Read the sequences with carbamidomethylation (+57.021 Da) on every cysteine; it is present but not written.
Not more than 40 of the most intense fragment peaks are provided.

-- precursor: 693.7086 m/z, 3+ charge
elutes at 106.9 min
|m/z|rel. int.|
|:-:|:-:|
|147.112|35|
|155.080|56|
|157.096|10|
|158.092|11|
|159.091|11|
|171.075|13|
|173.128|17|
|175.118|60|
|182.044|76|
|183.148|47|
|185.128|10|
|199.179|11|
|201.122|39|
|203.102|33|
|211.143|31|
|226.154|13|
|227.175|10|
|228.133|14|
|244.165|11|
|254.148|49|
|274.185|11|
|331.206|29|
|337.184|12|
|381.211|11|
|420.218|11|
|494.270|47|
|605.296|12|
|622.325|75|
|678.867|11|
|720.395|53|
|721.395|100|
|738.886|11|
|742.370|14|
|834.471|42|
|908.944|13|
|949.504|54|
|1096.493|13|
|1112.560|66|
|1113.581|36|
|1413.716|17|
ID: TTPLPGVTTVYDLVQYGVR [high, 99%]
Elemental formula: C95H151N23O29 | Error: -0.4 ppm | Share of listed intensity explained: 69% | Bonds covered: 11 of 18 | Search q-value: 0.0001 | Neutral mass: 2078.104 Da
Fragment assignments: {"175.118": "y1", "274.185": "y2", "331.206": "y3", "494.270": "y4", "622.325": "y5", "721.395": "y6", "834.471": "y7", "949.504": "y8", "1112.560": "y9", "1413.716": "y12", "203.102": "b2", "158.092": "y1-NH3", "605.296": "y5-NH3", "155.080": "internal PG", "157.096": "internal GV", "173.128": "internal VT-CO", "183.148": "internal PL-CO", "201.122": "internal VT", "211.143": "internal PL", "228.133": "internal VQ", "254.148": "internal PGV"}

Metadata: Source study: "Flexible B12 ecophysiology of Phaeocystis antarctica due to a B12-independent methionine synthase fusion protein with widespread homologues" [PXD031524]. The analysed material came from Phaeocystis antarctica. Protease for the digest: trypsin. MS instrument: Q Exactive.